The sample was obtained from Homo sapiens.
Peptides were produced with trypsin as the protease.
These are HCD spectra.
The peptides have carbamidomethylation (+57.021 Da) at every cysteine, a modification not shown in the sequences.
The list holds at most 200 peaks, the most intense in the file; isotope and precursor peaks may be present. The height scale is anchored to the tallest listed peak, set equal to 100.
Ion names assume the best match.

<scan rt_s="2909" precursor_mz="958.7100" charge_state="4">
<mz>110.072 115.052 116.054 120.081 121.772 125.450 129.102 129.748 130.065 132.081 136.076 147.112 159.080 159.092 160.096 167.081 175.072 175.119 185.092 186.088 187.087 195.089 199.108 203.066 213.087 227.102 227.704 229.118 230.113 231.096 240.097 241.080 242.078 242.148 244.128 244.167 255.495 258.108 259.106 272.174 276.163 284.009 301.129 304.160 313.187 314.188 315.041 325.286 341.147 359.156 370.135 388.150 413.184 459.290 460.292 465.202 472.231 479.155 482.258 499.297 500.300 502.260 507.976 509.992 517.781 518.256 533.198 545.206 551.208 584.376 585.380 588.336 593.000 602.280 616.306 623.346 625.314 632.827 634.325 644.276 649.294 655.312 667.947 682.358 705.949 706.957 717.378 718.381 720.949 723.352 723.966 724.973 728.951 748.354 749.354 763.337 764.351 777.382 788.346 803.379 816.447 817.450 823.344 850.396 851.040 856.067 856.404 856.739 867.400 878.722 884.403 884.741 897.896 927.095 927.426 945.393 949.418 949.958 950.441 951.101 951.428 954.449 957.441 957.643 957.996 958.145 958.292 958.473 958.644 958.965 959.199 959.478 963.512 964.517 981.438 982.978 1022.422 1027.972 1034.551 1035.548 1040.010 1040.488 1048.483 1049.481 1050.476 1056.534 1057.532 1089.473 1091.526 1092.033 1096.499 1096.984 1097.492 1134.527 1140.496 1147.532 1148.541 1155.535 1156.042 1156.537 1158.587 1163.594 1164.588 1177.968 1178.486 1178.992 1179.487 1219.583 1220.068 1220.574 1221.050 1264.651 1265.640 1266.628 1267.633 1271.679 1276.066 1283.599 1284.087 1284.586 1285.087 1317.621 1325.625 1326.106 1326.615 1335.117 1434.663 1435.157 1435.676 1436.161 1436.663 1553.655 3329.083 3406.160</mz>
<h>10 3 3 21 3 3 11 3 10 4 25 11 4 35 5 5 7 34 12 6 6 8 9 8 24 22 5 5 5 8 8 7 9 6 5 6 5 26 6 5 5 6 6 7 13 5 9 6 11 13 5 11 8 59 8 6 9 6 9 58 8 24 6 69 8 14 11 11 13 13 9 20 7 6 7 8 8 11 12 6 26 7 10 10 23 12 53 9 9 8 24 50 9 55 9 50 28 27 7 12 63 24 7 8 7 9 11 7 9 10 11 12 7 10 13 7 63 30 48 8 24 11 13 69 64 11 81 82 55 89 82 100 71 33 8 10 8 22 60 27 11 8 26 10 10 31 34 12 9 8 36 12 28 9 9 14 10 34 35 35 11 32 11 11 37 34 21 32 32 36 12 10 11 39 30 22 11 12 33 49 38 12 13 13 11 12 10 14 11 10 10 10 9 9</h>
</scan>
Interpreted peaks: 147.112 y1 +K, 459.290 y4 +PSK, 588.336 y5 +E, 717.378 y6 +E, 816.447 y7 +V, 963.512 y8 +F, 482.258 y8^2, 1034.551 y9 +A, 517.781 y9^2, 1163.594 y10 +E, 1264.651 y11 +T, 632.827 y11^2, 1027.972 y18^2, 1096.499 y19^2 +H, 259.106 b3 +NGS, 748.354 b6 +FWR, 1266.628 b11, 682.358 b12^2 +P, 982.978 b17^2, 1155.535 b20^2 +SEE, 1219.583 b21^2 +Q, 1284.087 b22^2 +E, 1434.663 b25^2 +TEA, 129.102 y1-18, 242.078 b3-17, 625.314 b11-17^2, 1325.625 b23-18^2, 1326.106 b23-17^2, 313.187 int. PSK, 341.147 int. QET-18, 359.156 int. QET, 110.072 imm. H, 120.081 imm. F, 136.076 imm. Y, 159.092 imm. W, 160.096 imm. W 13C, 314.188 int. PSK 13C, 460.292 y4 13C, 718.381 y6 13C, 749.354 b6 13C, 817.450 y7 13C, 964.517 y8 13C, 1035.548 y9 13C, 1156.042 b20^2 13C, 1156.537 b20^2 13C2, 1164.588 y10 13C, 1267.633 b11 13C, 1284.586 b22^2 13C, 1285.087 b22^2 13C2, 1326.615 b23-17^2 13C, 1435.157 b25^2 13C
Top hit: NGSFWRPPPLNPYLHGMSEEQETEAFVEEPSKK isolated at M+1
ID confidence: high, 90%
PTMs: none | Chemical formula: C172H252N44O54S | Monoisotopic mass: 3829.8046 Da | Bond coverage: 18 of 32 | Source protein: U2 snRNP-associated SURP motif-containing protein (U2SURP, O15042) | Location: 499-531 | Species: Homo sapiens